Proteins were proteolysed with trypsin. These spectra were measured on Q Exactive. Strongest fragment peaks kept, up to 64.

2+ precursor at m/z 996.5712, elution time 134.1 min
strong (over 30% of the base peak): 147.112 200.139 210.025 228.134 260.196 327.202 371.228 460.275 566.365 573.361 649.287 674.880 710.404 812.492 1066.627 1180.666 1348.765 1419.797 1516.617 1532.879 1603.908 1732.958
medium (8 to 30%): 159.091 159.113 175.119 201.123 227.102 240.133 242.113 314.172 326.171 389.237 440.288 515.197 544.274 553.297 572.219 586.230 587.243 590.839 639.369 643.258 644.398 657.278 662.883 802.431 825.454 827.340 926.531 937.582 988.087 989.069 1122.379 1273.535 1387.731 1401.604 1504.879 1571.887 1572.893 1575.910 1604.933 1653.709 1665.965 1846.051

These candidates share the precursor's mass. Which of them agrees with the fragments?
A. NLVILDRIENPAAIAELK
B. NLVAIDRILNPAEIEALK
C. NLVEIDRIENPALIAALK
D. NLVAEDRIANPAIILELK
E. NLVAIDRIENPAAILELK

Candidate A. The matched b and y ions number 26 for A, 12 for B, 7 for C, 9 for D and 9 for E.

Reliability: 0.90
Ions assigned: 147.112 is y1, 200.139 is a2, 228.134 is b2, 240.133 is internal PAA, 260.196 is y2, 314.172 is internal IAE, 327.202 is b3, 371.228 is y3-H2O, 389.237 is y3, 440.288 is b4, 460.275 is y4, 553.297 is internal PAAIAE, 573.361 is y5, 590.839 is b10++, 639.369 is b11++, 644.398 is y6, 662.883 is y12++, 674.880 is b12++, 710.404 is b13++, 812.492 is y8, 926.531 is y9, 937.582 is b8, 1066.627 is b9, 1180.666 is b10, 1348.765 is b12, 1419.797 is b13, 1504.879 is a14, 1532.879 is b14, 1603.908 is b15, 1665.965 is y15, 1732.958 is b16, 1846.051 is b17